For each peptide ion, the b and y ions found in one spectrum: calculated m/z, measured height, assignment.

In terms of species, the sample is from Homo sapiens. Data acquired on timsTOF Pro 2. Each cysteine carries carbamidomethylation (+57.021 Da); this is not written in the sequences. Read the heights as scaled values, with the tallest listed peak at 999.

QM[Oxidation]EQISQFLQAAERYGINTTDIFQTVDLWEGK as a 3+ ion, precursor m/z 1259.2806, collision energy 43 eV
    [276.101, 784] "b2"
    [333.177, 285] "y3"
    [405.144, 544] "b3"
    [519.256, 999] "y4"
    [533.202, 531] "b4"
    [747.367, 512] "y6"
    [947.483, 506] "y8"
    [1551.769, 512] "y13"

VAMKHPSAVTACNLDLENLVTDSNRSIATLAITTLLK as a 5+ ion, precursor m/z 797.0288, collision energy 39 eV
    [260.197, 778] "y2"
    [411.718, 423] "b8^2"
    [461.252, 360] "b9^2"
    [474.329, 175] "y4"
    [511.776, 182] "b10^2"
    [547.295, 780] "b11^2"
    [567.307, 199] "b5"
    [575.376, 437] "y5"
    [627.310, 639] "b12^2"
    [664.360, 288] "b6"
    [684.332, 265] "b13^2"
    [688.460, 347] "y6"
    [740.874, 453] "b14^2"
    [751.392, 374] "b7"
    [757.967, 245] "y14^2"
    [759.497, 437] "y7"
    [798.387, 341] "b15^2"
    [801.483, 380] "y15^2"
    [822.429, 387] "b8"
    [854.929, 374] "b16^2"
    [858.996, 136] "y16^2"
    [872.582, 235] "y8"
    [909.520, 850] "y17^2"
    [919.450, 344] "b17^2"
    [921.497, 162] "b9"
    [959.054, 999] "y18^2"
    [973.629, 122] "y9"
    [976.472, 440] "b18^2"
    [1015.596, 261] "y19^2"
    [1022.545, 208] "b10"
    [1033.014, 344] "b19^2"
    [1044.666, 301] "y10"
    [1072.618, 159] "y20^2"
    [1082.548, 430] "b20^2"
    [1093.582, 222] "b11"
    [1137.139, 400] "y21^2"
    [1190.585, 235] "b22^2"
    [1193.681, 36] "y22^2"
    [1234.101, 268] "b23^2"
    [1251.195, 241] "y23^2"
    [1253.613, 509] "b12"
    [1367.656, 146] "b13"
    [1480.740, 79] "b14"
    [1504.750, 337] "b28^2"

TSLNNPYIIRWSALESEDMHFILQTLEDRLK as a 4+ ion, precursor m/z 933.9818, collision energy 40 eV
    [387.229, 874] "y6^2"
    [416.214, 500] "b4"
    [416.298, 398] "y3"
    [530.257, 741] "b5"
    [660.367, 898] "y5"
    [773.452, 976] "y6"
    [790.373, 515] "b7"
    [815.441, 695] "b14^2"
    [822.451, 663] "y13^2"
    [879.962, 406] "b15^2"
    [879.964, 609] "y14^2"
    [903.457, 351] "b8"
    [988.000, 999] "b17^2"
    [988.001, 320] "y16^2"
    [1002.558, 421] "y8"
    [1052.523, 617] "y17^2"
    [1109.065, 593] "y18^2"
    [1111.033, 500] "b19^2"
    [1115.642, 250] "y9"
    [1144.583, 812] "y19^2"
    [1228.726, 375] "y10"
    [1281.139, 609] "y21^2"
    [1358.722, 476] "b11"
    [1359.189, 819] "y22^2"
    [1629.875, 211] "b14"

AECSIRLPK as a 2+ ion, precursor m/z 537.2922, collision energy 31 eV
    [244.166, 583] "y2"
    [357.250, 412] "y3"
    [361.118, 254] "b3"
    [513.351, 546] "y4"
    [561.234, 495] "b5"
    [626.435, 671] "y5"
    [713.467, 999] "y6"
    [717.335, 319] "b6"
    [830.419, 328] "b7"
    [873.497, 462] "y7"
    [927.472, 264] "b8"
    [1002.540, 453] "y8"

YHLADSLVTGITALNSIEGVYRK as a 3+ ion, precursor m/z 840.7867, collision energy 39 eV
    [283.176, 303] "y4^2"
    [301.130, 675] "b2"
    [414.214, 531] "b3"
    [466.277, 613] "y3"
    [485.251, 517] "b4"
    [533.288, 999] "y9^2"
    [600.278, 599] "b5"
    [622.367, 179] "y5"
    [636.335, 648] "b12^2"
    [671.854, 661] "b13^2"
    [675.872, 620] "y12^2"
    [687.310, 730] "b6"
    [728.396, 868] "b14^2"
    [751.410, 675] "y6"
    [760.925, 758] "y14^2"
    [800.394, 462] "b7"
    [811.449, 172] "y15^2"
    [828.933, 344] "b16^2"
    [860.983, 599] "y16^2"
    [864.494, 420] "y7"
    [899.462, 641] "b8"
    [917.525, 193] "y17^2"
    [951.526, 682] "y8"
    [978.507, 902] "b19^2"
    [1018.555, 558] "y19^2"
    [1054.073, 737] "y20^2"
    [1057.531, 172] "b10"
    [1065.569, 641] "y9"
    [1110.615, 827] "y21^2"
    [1170.615, 606] "b11"
    [1178.653, 523] "y10"
    [1342.700, 565] "b13"

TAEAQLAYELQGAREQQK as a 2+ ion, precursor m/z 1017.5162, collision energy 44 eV
    [373.172, 999] "b4"
    [532.273, 811] "y4"
    [614.314, 106] "b6"
    [685.352, 622] "b7"
    [688.374, 598] "y5"
    [816.432, 508] "y7"
    [944.491, 819] "y8"
    [1186.617, 164] "y10"
    [1533.802, 467] "y13"

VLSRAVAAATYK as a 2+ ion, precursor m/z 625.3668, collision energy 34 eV
    [310.176, 650] "y2"
    [411.224, 500] "y3"
    [456.293, 704] "b4"
    [482.261, 373] "y4"
    [527.330, 704] "b5"
    [553.298, 445] "y5"
    [624.335, 235] "y6"
    [626.398, 84] "b6"
    [697.436, 536] "b7"
    [768.473, 999] "b8"
    [839.510, 559] "b9"
    [940.557, 541] "b10"
    [1037.574, 337] "y10"
    [1103.621, 999] "b11"
    [1150.658, 445] "y11"

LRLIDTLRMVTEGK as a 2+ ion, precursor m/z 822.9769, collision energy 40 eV
    [496.361, 999] "b4"
    [533.293, 545] "y5"
    [611.388, 588] "b5"
    [664.333, 567] "y6"
    [825.519, 446] "b7"
    [933.519, 439] "y8"
    [1034.566, 539] "y9"
    [1375.761, 553] "y12"

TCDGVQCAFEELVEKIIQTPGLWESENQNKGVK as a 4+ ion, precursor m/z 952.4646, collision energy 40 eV
    [262.086, 837] "b2"
    [303.203, 554] "y3"
    [377.113, 742] "b3"
    [434.134, 533] "b4"
    [533.202, 574] "b5"
    [545.341, 500] "y5"
    [659.823, 695] "y11^2"
    [661.261, 601] "b6"
    [787.442, 405] "y7"
    [793.402, 797] "y14^2"
    [821.292, 999] "b7"
    [1021.039, 628] "y18^2"
    [1039.397, 74] "b9"
    [1061.003, 797] "b18^2"
    [1085.087, 574] "y19^2"
    [1132.559, 338] "y10"
    [1149.608, 74] "y20^2"
    [1255.684, 560] "y22^2"
    [1318.639, 338] "y11"

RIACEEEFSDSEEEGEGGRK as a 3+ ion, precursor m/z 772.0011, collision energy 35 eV
    [366.685, 763] "y7^2"
    [417.257, 999] "y4"
    [444.698, 542] "b7^2"
    [539.244, 699] "y10^2"
    [546.299, 514] "y5"
    [603.321, 364] "y6"
    [662.777, 763] "b11^2"
    [732.363, 392] "y7"
    [759.345, 614] "b6"
    [778.329, 799] "y14^2"
    [861.406, 400] "y8"
    [884.852, 678] "b15^2"
    [888.388, 699] "b7"
    [990.449, 514] "y9"
    [1035.456, 571] "b8"
    [1192.508, 435] "y11"

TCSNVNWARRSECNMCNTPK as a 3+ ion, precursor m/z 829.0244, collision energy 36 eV
    [244.166, 691] "y2"
    [345.213, 698] "y3"
    [619.287, 382] "y5"
    [811.352, 948] "b13^2"
    [864.370, 411] "y7"
    [1024.401, 433] "y8"
    [1070.930, 808] "b17^2"
    [1112.494, 999] "y18^2"
    [1121.454, 845] "b18^2"
    [1153.443, 874] "y9"